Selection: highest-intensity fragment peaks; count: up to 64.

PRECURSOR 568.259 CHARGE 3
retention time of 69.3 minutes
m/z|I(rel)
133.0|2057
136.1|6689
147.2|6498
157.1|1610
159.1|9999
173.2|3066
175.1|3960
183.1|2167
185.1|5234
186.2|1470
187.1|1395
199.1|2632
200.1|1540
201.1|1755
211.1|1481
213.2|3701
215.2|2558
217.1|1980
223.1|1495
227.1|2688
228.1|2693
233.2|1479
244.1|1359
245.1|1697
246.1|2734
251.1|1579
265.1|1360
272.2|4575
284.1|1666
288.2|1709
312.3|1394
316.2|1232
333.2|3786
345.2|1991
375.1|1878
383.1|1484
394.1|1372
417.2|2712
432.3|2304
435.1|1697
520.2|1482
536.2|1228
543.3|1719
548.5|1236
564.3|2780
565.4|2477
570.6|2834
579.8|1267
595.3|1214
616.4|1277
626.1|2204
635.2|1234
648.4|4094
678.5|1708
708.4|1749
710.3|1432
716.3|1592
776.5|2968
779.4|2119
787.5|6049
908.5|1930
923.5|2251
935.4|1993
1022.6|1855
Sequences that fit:
1) C(+39.99)KYEPEHC(+57.02)AIVWK - 0.75
Precursor neutral mass: 1701.755 Da
Matched peaks:
| m/z | ion |
|---|---|
| 159.1 | immonium W |
| 136.1 | immonium Y |
| 147.2 | y1 |
| 272.2 | b2 |
| 333.2 | y2 |
| 776.5 | y6 |
| 564.3 | b4 |
| 417.2 | b3-H2O |
| 432.3 | y3 |
| 435.1 | b3 |
| 244.1 | a2 |
| 616.4 | y5 |
| 579.8 | b9^2 |
| 635.2 | y10^2 |
| 316.2 | y2-NH3 |

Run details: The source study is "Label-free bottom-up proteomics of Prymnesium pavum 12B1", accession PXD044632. The sample was obtained from Prymnesium parvum. Conditions of this sample: strain: 12B1; material: lyophilized cell pellet; extract: tryptic peptides (urea/SDS lysate). Proteolysis was carried out with trypsin. Data were collected with HCD fragmentation on Orbitrap Fusion. Fragment tolerance: 0.5 m/z.